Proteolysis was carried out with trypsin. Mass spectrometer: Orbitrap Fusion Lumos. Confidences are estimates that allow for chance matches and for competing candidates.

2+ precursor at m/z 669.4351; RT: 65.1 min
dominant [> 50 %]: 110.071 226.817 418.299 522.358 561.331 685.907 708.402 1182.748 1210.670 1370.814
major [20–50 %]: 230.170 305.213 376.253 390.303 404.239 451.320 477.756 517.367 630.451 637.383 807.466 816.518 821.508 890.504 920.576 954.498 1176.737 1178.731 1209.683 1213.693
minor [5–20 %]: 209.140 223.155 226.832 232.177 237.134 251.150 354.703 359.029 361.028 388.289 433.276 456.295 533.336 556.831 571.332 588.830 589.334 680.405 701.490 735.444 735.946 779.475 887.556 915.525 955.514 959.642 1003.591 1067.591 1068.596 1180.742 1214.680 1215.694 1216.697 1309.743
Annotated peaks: 451.320 is y1 | 522.358 is y2 | 637.383 is y3 | 821.508 is y5 | 920.576 is y6 | 418.299 is b1 | 517.367 is b2 | 630.451 is b3 | 701.490 is b4 | 816.518 is b5 | 887.556 is b6 | 390.303 is a1 | 305.213 is whole tag
Peptide matches:
1. [TMTpro]-LVLADAK[TMTpro] (0.85)
2. [TMTpro]-IVLADAK[TMTpro] (0.15)
These differ only by I and L, which have the same mass.
Formula: C49[13C]14H110N10[15N]4O16 | Calculated monoisotopic mass: 1336.8575 Da | Order taken from the database: none
Apparently also in the isolation window: [TMTpro]-AGQFVM[Oxidation]LHVPQGEAK[TMTpro]PALR/4 at m/z 669.13, with 433.276 is b2 | 456.295 is y4 | 561.331 is b3 | 708.402 is b4 | 807.466 is b5 | 1067.591 is b7 | 1370.814 is y10